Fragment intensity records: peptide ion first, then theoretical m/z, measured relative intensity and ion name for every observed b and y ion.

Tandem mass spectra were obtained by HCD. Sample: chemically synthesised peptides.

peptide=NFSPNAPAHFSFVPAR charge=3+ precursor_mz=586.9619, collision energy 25
175.119 3 y1
262.119 40 b2
343.209 6 y3
349.151 12 b3
442.277 1 y4
480.756 2 y8(2+)
564.801 14 y10(2+)
589.346 2 y5
600.320 8 y11(2+)
657.341 7 y12(2+)
676.378 5 y6
705.867 100 y13(2+)
749.383 93 y14(2+)
822.918 2 y15(2+)
823.446 4 y7
960.505 1 y8
1128.595 7 y10

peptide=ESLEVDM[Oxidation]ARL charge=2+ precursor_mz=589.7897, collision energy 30
132.102 4 y1
217.082 19 b2
288.203 10 y2
311.155 3 y5(2+)
330.166 13 b3
359.240 13 y3
360.689 6 y6(2+)
425.210 3 y7(2+)
459.209 10 b4
481.752 10 y8(2+)
506.276 21 y4
525.268 2 y9(2+)
621.302 100 y5
720.371 98 y6
849.413 64 y7
962.498 15 y8
1049.530 3 y9

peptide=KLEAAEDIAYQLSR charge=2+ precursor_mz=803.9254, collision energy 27
242.186 33 b2
371.229 33 b3
442.266 33 b4
503.294 17 y4
513.303 33 b5
642.346 17 b6
666.357 33 y5
737.394 67 y6
757.373 33 b7
850.478 67 y7
870.457 17 b8
941.494 17 b9
965.505 67 y8
1094.548 83 y9
1165.585 83 y10
1236.622 83 y11
1365.664 100 y12
1478.749 50 y13